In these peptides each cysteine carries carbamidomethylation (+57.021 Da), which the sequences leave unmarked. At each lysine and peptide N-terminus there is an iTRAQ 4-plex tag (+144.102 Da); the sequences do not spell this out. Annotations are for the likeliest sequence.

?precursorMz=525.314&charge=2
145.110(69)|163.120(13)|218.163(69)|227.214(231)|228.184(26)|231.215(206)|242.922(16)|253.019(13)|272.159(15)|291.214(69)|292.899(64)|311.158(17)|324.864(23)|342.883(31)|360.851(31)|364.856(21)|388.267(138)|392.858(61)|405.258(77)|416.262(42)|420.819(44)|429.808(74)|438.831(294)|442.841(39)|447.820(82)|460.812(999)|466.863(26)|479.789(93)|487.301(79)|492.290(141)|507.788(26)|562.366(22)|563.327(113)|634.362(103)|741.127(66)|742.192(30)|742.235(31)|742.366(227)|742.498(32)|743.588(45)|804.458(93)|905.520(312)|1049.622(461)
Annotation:
* 291.214 = y1
* 405.258 = y2
* 492.290 = y3
* 563.327 = y4
* 634.362 = y5
* 416.262 = b3
* 487.301 = b4
* 218.163 = a1
* 388.267 = a3
* 1049.622 = precursor
* 145.110 = intact tag
Sequence: TGLAASNK
Estimated confidence: very strong, 99%
Mods: only the fixed ones
Matched intensity: 29%
Bond coverage: 5 of 7
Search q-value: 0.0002
Observed mass: 1048.613 Da
Stretches of unproven order: T1-L3

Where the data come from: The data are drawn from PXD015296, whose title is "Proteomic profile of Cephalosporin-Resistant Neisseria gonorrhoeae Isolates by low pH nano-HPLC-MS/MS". The sample was obtained from Neisseria gonorrhoeae. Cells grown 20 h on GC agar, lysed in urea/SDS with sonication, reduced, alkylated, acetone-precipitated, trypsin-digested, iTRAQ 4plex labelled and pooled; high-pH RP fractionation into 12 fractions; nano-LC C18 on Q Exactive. Recorded for this sample: material: cells; medium: GC agar; time: 20 h growth; extract: whole-cell lysate, tryptic peptides; itraq channels: reference strain ATCC 49226 (114) and three cephalosporin-resistant clinical isolates (115, 116, 117). Digest: trypsin. Source instrument: Q Exactive.